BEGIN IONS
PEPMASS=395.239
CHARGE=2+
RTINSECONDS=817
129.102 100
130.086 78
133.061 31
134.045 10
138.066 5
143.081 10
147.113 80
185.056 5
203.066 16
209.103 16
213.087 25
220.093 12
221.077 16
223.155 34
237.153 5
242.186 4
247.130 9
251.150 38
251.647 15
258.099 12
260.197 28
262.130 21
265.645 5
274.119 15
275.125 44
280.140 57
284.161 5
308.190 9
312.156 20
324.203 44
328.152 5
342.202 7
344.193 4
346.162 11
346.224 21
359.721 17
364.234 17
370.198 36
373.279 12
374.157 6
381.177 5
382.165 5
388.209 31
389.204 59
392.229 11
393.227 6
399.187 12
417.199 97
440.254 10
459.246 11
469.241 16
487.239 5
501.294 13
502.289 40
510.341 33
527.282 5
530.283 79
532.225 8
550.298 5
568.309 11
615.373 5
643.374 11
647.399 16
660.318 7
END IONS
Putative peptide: AAHHIIK [99%]
Chemical formula: C36H60N12O8
Matched intensity: 74%
Backbone bonds with an ion: 6 of 6
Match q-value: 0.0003
Protein: Lactase-like protein (LCTL, Q6UWM7)
Residues: 229-235
Protein's organism: Homo sapiens
Peak labels:
y1 +K 147.113
y2 +I 260.197
y3 +I 373.279
y4 +H 510.341
y5 +H 647.399
y5^2 324.203
y6^2 +A 359.721
b2 +AA 143.081
b3 +H 280.140
b4 +H 417.199
b4^2 209.103
b5 +I 530.283
b5^2 265.645
b6 +I 643.374
y1-H2O 129.102
y1-NH3 130.086
y2-H2O 242.186
b3-H2O 262.130
b4-H2O 399.187
a4 389.204
a5 502.289
a6 615.373
int. HI-CO 223.155
int. HH-CO 247.130
int. HI 251.150
int. HH 275.125
int. AHH 346.162
int. HII 364.234
int. HHI 388.209
int. AHHI 459.246
int. HHII 501.294

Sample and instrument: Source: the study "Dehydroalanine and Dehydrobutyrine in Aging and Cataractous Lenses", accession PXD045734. The sample originates from Homo sapiens. Conditions of this sample: material: lens fiber cells; extract: urea-insoluble fraction. Enzymatic digestion was performed using trypsin. The instrument was Q Exactive, and the fragmentation method was HCD.